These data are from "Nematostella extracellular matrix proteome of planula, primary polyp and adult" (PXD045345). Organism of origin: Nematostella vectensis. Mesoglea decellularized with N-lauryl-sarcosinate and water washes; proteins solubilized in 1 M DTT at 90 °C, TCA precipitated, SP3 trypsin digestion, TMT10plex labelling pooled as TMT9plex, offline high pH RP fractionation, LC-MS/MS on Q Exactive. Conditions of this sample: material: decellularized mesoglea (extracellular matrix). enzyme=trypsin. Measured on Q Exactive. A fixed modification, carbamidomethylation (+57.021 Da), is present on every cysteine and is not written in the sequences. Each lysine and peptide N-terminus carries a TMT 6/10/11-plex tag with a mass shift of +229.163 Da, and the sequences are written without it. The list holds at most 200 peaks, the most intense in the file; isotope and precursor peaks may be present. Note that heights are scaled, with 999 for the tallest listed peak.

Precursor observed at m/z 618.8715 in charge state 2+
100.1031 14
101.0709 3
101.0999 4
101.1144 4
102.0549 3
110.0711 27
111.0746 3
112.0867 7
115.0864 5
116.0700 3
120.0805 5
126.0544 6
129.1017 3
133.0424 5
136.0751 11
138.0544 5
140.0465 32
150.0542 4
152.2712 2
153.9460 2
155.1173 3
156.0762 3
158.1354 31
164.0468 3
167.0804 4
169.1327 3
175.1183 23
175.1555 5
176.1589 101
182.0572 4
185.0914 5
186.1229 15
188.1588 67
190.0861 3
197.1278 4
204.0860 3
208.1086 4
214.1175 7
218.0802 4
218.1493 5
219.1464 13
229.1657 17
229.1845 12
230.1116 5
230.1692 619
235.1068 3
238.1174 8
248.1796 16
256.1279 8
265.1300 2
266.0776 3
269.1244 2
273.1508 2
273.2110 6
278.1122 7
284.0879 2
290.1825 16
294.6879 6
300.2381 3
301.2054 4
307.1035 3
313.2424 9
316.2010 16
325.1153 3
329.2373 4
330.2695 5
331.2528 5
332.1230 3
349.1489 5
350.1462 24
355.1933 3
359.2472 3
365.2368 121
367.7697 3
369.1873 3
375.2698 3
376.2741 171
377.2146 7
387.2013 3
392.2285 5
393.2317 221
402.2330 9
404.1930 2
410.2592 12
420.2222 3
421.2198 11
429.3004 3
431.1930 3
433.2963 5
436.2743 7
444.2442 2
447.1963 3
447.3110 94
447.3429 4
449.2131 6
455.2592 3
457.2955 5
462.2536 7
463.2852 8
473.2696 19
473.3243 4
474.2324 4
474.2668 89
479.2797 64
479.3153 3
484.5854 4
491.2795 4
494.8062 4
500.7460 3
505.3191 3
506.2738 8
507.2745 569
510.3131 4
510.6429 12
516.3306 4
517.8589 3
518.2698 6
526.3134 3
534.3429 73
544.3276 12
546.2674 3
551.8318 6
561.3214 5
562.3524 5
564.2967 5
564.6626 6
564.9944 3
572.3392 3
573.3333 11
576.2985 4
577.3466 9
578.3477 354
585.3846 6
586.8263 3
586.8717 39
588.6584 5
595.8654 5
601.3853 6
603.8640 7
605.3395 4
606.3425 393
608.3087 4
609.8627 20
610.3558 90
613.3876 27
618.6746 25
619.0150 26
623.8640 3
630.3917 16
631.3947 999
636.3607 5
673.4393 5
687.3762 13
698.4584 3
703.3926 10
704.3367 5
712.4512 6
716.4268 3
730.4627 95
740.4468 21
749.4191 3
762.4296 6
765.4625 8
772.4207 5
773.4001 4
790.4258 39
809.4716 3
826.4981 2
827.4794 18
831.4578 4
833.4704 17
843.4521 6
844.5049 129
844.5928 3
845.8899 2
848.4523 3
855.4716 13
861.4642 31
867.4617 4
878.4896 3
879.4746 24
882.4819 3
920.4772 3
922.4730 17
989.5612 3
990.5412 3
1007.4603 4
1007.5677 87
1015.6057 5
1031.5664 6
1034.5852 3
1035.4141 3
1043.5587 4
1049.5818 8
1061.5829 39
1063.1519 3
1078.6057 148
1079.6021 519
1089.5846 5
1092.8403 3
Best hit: YNVPSAK (confidence 99%)
Chemical formula: C51[13C]8H95N11[15N]2O15
Theoretical neutral mass: 1235.7280 Da
Precursor mass error: +0.4 ppm
Intensity explained: 67%
Cleavages seen: 6 of 6
Species: Nematostella vectensis
Peak identities: 136.0751 immonium Y, 167.0804 internal PS-H2O, 169.1327 internal VP-CO, 185.0914 internal PS, 186.1229 internal NV-CO, 197.1278 internal VP, 214.1175 internal NV, 230.1692 intact tag, 238.1174 internal PSA-H2O, 256.1279 internal PSA, 316.2010 y4(2+), 355.1933 internal VPSA, 359.2472 y1-NH3, 365.2368 a1, 376.2741 y1, 393.2317 b1, 429.3004 y2-H2O, 447.3110 y2, 479.2797 a2, 507.2745 b2, 516.3306 y3-H2O, 534.3429 y3, 578.3477 a3, 606.3425 b3, 609.8627 prec-H2O(2+), 610.3558 prec-NH3(2+), 613.3876 y4-H2O, 631.3947 y4, 703.3926 b4, 712.4512 y5-H2O, 730.4627 y5, 762.4296 a5, 772.4207 b5-H2O, 773.4001 b5-NH3, 790.4258 b5, 826.4981 y6-H2O, 827.4794 y6-NH3, 833.4704 a6, 843.4521 b6-H2O, 844.5049 y6, 861.4642 b6